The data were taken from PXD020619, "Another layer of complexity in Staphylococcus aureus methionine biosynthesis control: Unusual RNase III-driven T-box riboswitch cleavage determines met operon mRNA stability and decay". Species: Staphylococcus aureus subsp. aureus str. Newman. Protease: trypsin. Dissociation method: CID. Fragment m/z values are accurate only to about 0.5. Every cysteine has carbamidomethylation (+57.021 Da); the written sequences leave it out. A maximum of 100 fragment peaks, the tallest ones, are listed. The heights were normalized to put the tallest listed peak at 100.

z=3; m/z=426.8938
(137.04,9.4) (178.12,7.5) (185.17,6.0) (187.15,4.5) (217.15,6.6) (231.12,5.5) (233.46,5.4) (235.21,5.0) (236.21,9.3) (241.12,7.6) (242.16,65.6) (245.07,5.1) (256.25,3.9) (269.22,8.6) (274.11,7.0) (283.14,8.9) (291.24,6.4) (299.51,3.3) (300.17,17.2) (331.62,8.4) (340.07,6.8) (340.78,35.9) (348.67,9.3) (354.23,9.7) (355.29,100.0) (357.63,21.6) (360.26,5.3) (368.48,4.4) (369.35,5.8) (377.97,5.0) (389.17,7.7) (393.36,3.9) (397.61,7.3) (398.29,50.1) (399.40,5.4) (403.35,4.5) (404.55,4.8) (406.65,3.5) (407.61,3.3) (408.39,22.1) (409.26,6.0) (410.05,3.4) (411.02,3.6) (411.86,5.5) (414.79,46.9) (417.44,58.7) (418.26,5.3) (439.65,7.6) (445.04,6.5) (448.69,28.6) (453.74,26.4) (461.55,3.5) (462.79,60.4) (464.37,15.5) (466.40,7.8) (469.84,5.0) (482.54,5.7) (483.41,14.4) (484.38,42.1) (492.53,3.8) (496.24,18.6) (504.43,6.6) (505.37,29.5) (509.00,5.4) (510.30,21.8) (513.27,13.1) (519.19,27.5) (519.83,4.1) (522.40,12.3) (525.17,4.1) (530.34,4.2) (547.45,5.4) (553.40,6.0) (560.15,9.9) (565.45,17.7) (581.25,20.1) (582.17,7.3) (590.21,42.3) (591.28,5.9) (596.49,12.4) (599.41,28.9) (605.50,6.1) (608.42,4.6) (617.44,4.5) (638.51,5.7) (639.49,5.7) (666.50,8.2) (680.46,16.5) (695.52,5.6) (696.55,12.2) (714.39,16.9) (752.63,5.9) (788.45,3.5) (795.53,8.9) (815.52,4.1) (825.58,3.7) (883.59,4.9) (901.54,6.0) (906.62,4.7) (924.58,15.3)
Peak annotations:
- y1 +R[Label:13C(6)15N(4)], 185.17
- y2 +G, 242.16
- y3 +L, 355.29
- y4 +E, 484.38
- y5 +D, 599.41
- y5++, 300.17
- y6 +D, 714.39
- y6++, 357.63
- y7 +T, 815.52
- y7++, 408.39
- y9++ +DL, 522.40
- y10++ +K[Label:13C(6)15N(2)], 590.21
- b2 +VK[Label:13C(6)15N(2)], 236.21
- b4 +DL, 464.37
- b5 +T, 565.45
- b5++, 283.14
- b6 +D, 680.46
- b6++, 340.78
- b7 +D, 795.53
- b7++, 398.29
- b8 +E, 924.58
- b8++, 462.79
- b9-H2O++, 510.30
Top candidate: VK[Label:13C(6)15N(2)]DLTDDELGR[Label:13C(6)15N(4)]
How sure: 0.99
Formula: C40[13C]12H89N9[15N]6O21
Calculated mass: 1277.6582 Da
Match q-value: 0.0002
Species: Staphylococcus aureus
Observed mass: 1277.660 Da
Order not fixed by the main ion series: D3-L4